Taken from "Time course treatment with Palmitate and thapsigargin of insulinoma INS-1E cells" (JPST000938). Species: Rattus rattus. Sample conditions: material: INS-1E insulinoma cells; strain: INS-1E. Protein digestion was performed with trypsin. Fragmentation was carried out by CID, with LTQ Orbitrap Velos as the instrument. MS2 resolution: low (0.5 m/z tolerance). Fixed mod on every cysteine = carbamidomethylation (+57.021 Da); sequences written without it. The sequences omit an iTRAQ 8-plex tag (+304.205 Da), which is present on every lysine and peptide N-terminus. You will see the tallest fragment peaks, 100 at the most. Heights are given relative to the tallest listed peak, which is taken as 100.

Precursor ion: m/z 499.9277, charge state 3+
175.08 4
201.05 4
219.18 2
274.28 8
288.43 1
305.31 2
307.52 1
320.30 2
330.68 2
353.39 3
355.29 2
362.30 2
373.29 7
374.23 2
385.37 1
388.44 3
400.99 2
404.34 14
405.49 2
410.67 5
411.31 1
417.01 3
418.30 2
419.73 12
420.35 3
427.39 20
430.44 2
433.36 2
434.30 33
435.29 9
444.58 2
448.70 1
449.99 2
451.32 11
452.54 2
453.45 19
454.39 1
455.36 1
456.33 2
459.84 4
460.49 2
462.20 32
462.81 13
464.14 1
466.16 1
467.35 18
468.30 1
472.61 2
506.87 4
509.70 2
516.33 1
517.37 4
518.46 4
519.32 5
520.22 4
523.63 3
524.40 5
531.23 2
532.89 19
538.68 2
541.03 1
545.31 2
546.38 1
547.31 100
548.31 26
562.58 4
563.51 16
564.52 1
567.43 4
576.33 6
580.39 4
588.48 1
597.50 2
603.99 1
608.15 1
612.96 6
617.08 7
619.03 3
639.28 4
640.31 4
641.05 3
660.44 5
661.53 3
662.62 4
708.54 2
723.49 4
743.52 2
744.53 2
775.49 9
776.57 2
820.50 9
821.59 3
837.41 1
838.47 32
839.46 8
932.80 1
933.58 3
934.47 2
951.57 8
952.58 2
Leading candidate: VDGM(ox)DILCVR (almost certain)
Modified residues: oxidation on M4
Theoretical neutral mass: 1496.7634 Da
Precursor error: -1.4 ppm
Explained intensity: 60%
Cleavages seen: 8 of 9
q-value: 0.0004
Precursor neutral mass: 1496.761 Da
Order not fixed by the main ion series: V9-R10
Explained peaks: 274.28 y2, 388.44 y6²⁺, 404.34 b1, 405.49 b1 13C, 419.73 b5²⁺, 434.30 y3, 435.29 y3 13C, 462.20 y7²⁺, 467.35 b6-H2O²⁺, 519.32 b2, 532.89 b7²⁺, 547.31 y4, 548.31 y4 13C, 576.33 b3, 660.44 y5, 661.53 y5 13C, 723.49 b4, 775.49 y6, 776.57 y6 13C, 820.50 b5-H2O, 821.59 b5-H2O 13C, 838.47 b5, 839.46 b5 13C, 933.58 b6-H2O, 934.47 b6-H2O 13C, 951.57 b6, 952.58 b6 13C